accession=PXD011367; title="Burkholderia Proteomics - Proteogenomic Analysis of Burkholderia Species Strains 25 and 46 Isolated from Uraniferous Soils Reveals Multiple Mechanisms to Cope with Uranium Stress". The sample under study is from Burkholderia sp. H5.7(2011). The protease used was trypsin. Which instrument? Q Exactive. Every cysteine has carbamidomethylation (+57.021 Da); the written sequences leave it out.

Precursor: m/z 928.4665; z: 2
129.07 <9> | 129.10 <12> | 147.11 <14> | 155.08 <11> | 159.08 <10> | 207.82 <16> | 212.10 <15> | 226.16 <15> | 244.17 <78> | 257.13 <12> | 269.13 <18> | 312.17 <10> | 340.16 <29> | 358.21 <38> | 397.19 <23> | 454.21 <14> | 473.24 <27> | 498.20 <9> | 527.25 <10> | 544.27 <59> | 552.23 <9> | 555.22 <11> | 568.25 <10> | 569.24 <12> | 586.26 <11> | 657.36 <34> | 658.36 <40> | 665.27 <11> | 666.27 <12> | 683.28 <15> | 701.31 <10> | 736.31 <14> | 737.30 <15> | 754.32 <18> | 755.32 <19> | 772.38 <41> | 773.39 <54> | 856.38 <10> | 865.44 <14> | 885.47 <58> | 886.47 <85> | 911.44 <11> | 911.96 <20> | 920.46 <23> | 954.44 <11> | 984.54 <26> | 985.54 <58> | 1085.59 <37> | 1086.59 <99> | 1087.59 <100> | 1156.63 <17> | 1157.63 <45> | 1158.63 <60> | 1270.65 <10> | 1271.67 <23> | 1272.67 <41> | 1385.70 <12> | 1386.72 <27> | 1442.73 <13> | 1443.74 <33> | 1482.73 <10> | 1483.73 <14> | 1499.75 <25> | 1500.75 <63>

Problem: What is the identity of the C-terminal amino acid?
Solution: Residue: lysine (K).

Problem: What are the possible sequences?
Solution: AGAGTGGNNATVLDIADNPK, 0.99

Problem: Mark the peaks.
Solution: {"129.07": "b2+", "129.10": "y1-H2O+", "147.11": "y1+", "226.16": "y2-H2O+", "244.17": "y2+", "257.13": "b4+", "340.16": "b5-H2O+", "358.21": "y3+", "397.19": "b6-H2O+", "454.21": "b7-H2O+", "473.24": "y4+", "527.25": "y5-NH3+", "544.27": "y5+", "568.25": "b8-H2O+", "586.26": "b8+", "657.36": "y6+", "683.28": "b9-NH3+", "754.32": "b10-NH3+", "772.38": "y7+", "885.47": "y8+", "954.44": "b12-NH3+", "984.54": "y9+", "1085.59": "y10+", "1156.63": "y11+"}

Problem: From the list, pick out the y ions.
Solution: y1, y2, y3, y4, y5, y6, y7, y8, y9, y10 and y11.

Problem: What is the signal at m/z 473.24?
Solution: That's y4+ at m/z 473.24, in other words the last 4 residues (DNPK), charge 1+.

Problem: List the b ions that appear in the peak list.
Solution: b2, b4 and b8.

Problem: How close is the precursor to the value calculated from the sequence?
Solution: Theoretical m/z = 928.4609, thus error = +6.1 ppm.